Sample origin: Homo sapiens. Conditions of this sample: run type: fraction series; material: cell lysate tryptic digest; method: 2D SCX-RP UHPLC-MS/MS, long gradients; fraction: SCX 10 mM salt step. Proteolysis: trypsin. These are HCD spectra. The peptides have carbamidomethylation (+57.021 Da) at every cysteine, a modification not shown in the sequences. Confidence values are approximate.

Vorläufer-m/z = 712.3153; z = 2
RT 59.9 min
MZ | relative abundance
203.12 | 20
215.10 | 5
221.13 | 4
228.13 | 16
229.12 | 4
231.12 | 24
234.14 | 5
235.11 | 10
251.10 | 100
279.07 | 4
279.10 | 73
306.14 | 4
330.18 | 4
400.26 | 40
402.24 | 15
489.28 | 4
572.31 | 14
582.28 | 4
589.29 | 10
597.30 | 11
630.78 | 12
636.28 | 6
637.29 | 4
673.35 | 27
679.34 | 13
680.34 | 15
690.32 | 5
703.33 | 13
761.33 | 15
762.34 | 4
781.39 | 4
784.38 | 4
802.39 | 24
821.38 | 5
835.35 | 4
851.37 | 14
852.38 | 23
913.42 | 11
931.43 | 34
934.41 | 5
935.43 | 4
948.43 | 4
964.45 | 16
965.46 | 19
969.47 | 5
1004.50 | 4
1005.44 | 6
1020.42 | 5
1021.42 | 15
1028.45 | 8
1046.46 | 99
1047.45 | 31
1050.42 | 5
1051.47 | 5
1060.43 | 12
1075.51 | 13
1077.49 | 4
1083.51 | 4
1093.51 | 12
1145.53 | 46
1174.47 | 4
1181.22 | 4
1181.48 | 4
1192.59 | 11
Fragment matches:
- 251.10: a_2
- 1046.46: y_10
- 279.10: b_2
- 1145.53: y_11
- 400.26: y_4
- 931.43: y_9
- 673.35: y_7
- 802.39: y_8
- 572.31: y_6
- 913.42: y_9-H2O
- 1028.45: y_10-H2O
- 215.10: int. VD
- 784.38: y_8-H2O
Possible peptides: {"DYVDEQ[+0.9840]TGDGPVK": 0.99}
Mods: deamidation on Q6
Molecular formula: C60H90N14O26
Monoisotopic mass: 1422.6151 Da
Matched intensity: 51%
Bond coverage: 7 of 12
Protein: Syndetin (VPS50, Q96JG6)
Location: 570-582
Observed mass: 1422.616 Da
Stretches of unproven order: D1-Y2, G8-D9, G10-K13